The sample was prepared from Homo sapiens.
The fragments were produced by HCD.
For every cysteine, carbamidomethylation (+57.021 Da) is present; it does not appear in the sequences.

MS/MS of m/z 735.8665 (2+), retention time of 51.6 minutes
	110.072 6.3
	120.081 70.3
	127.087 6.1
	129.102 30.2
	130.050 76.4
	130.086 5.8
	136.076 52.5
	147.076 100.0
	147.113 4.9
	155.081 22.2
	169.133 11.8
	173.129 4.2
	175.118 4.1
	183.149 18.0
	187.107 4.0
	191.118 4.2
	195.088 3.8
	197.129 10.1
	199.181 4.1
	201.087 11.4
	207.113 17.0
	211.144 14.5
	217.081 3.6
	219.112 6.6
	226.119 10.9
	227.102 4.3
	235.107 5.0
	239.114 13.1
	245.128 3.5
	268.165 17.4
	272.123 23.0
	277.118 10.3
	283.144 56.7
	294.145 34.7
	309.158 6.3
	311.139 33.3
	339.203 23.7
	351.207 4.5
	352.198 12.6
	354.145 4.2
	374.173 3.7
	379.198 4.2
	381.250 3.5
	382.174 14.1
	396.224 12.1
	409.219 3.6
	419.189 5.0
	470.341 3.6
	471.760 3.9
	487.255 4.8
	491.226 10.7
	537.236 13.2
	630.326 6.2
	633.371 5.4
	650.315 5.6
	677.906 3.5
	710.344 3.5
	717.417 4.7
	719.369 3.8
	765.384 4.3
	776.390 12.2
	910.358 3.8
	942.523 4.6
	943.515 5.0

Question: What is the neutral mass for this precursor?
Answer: The m/z less the proton mass (1.00728), all multiplied by 2, is 1469.718 Da.

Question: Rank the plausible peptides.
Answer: YFAEALGPLQSFQ
Posterior probability: 0.99

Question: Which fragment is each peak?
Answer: 147.076 (y1), 130.050 (y1-NH3), 120.081 (immonium F), 283.144 (a2), 136.076 (immonium Y), 294.145 (y2), 311.139 (b2), 339.203 (PLQ internal), 272.123 (AEA internal), 155.081 (GP internal), 183.149 (PL-CO internal), 268.165 (LGP internal), 207.113 (SF-CO internal), 211.144 (PL internal), 382.174 (b3), 776.390 (y7), 396.224 (GPLQ internal), 201.087 (AE internal), 491.226 (y4-H2O), 277.118 (y2-NH3), 219.112 (FA internal), 127.087 (GP-CO internal), 235.107 (SF internal), 419.189 (FAEA internal), 191.118 (FA-CO internal), 719.369 (y6), 381.250 (LGPL internal)

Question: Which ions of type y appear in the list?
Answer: y1, y2, y6 and y7.